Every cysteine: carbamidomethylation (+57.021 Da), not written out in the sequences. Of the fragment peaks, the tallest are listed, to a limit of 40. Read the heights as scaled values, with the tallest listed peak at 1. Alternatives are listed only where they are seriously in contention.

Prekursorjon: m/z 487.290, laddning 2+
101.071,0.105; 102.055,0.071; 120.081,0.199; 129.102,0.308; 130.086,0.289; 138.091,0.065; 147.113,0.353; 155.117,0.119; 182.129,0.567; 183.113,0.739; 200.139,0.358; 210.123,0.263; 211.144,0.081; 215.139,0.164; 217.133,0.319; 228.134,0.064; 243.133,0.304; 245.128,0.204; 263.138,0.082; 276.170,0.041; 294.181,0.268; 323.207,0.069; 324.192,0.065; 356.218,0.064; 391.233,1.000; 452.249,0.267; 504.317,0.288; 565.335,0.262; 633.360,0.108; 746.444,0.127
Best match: QVLELPFK
ID confidence: almost certain, 99%
Cleavages seen: 6 of 7
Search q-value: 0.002
Precursor neutral mass: 972.565 Da
Assignments: 147.113 (y1) | 294.181 (y2) | 391.233 (y3) | 504.317 (y4) | 633.360 (y5) | 746.444 (y6) | 228.134 (b2) | 129.102 (y1-H2O) | 130.086 (y1-NH3) | 276.170 (y2-H2O) | 210.123 (b2-H2O) | 323.207 (b3-H2O) | 324.192 (b3-NH3) | 452.249 (b4-H2O) | 565.335 (b5-H2O) | 101.071 (a1) | 200.139 (a2) | 211.144 (int(LP)) | 215.139 (int(LE-CO)) | 217.133 (int(PF-CO)) | 243.133 (int(LE)) | 245.128 (int(PF)) | 356.218 (int(LEL)) | 102.055 (immonium E) | 120.081 (immonium F)

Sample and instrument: Sample from Mus musculus. Experimental condition: strain: CD1; material: plasma; extract: heparin-bound fraction; health: normal pancreas. Proteins were proteolysed with trypsin. Instrument used: Q Exactive.